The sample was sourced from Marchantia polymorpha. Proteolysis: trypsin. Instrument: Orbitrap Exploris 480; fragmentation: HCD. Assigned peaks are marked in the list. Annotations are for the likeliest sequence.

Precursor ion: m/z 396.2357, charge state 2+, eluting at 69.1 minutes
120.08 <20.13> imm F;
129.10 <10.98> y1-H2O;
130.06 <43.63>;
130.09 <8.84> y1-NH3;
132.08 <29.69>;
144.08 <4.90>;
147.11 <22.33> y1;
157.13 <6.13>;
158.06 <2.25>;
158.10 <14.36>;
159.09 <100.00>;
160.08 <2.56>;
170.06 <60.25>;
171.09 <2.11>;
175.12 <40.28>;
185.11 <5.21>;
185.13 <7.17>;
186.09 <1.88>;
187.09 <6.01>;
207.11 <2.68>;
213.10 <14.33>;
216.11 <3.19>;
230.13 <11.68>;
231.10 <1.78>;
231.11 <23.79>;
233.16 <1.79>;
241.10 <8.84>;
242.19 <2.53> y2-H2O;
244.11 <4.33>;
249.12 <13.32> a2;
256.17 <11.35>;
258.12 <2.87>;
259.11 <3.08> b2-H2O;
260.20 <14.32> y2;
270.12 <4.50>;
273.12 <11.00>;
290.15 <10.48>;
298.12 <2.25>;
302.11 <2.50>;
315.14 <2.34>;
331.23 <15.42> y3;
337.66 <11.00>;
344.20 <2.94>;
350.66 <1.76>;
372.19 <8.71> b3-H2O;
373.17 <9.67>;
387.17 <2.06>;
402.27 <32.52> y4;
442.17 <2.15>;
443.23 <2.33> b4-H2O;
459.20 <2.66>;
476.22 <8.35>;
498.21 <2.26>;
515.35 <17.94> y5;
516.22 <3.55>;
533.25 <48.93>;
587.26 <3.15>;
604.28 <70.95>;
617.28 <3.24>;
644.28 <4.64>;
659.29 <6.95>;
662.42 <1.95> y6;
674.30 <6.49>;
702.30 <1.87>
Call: EFLAALK
Confidence in the match: confident, 99%
Other candidates: none in contention
Chemical formula: C38H62N8O10 | Monoisotopic mass: 790.4589 Da | Mass error: -2.6 ppm | Explained intensity: 21% | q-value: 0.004 | Precursor neutral mass: 790.457 Da